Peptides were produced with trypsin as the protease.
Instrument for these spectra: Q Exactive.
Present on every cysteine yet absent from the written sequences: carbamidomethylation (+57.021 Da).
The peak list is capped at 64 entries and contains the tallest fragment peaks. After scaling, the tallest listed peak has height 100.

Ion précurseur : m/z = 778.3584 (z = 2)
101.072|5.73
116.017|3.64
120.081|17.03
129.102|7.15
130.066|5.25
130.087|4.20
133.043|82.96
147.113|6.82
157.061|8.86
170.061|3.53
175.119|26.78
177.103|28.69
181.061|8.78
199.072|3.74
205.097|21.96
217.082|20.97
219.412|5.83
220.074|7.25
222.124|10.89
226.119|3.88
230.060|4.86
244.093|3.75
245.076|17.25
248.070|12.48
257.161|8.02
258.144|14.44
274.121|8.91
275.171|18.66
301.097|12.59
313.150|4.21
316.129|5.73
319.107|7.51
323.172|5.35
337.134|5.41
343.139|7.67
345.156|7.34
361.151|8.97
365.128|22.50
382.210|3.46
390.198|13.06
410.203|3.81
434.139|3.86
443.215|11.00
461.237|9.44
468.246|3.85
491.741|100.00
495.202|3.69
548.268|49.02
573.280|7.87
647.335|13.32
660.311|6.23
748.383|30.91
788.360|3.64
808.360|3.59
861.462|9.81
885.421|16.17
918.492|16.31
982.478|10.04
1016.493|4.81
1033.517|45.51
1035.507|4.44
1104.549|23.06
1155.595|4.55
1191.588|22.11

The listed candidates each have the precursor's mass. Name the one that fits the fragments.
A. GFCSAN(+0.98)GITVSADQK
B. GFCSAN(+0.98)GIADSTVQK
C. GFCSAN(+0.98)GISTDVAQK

Answer: A
b and y ions matched to peaks: 14 for A, 10 for B and 10 for C.

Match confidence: very strong
Assigned peaks: 101.072: Q immonium; 120.081: F immonium; 129.102: y1-H2O; 130.087: y1-NH3; 133.043: C(cam) immonium; 147.113: y1; 177.103: a2; 205.097: b2; 220.074: int. CS-CO; 230.060: int. CS-H2O; 244.093: int. DQ; 248.070: int. CS; 257.161: y2-H2O; 258.144: y2-NH3; 275.171: y2; 301.097: int. CSA-H2O; 319.107: int. CSA; 337.134: a3; 365.128: b3; 390.198: y3; 461.237: y4; 548.268: y5; 647.335: y6; 748.383: y7; 861.462: y8; 918.492: y9; 1016.493: y10-NH3; 1033.517: y10; 1104.549: y11; 1191.588: y12